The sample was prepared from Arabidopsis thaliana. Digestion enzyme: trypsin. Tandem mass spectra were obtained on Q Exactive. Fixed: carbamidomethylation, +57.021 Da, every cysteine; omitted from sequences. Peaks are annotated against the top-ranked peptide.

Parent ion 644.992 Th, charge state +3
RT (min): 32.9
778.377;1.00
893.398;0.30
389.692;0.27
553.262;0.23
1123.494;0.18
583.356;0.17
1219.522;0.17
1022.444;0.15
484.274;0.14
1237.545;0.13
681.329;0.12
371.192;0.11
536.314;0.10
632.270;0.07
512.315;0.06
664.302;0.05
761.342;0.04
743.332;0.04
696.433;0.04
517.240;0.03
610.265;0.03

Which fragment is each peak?
553.26 y_4
681.33 y_5 +Q
778.38 y_6 +P
389.69 y_6++
893.40 y_7 +D
1022.44 y_8 +E
1123.49 y_9 +T
1237.55 y_10 +N
512.32 b_5
583.36 b_6 +A
696.43 b_7 +L
664.30 y_5-NH3
761.34 y_6-NH3
1219.52 y_10-H2O
610.27 y_10-H2O++
371.19 internal VEAA
517.24 internal PQYQ
632.27 internal PQYQD

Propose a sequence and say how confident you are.
VIVEAALNTEDPQYQDK
Chance of being right: 99%

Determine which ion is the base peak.
m/z 778.377: y_6, the last 6 residues (PQYQDK), charge 1+.

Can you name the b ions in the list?
b5, b6 and b7.

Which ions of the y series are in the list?
y4, y5, y6, y7, y8, y9 and y10.

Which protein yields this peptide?
COP9 signalosome complex subunit 3 (AT9943_LOCUS19111, A0A7G2FEI6), residues 760 to 776 (shared; other genes: 4).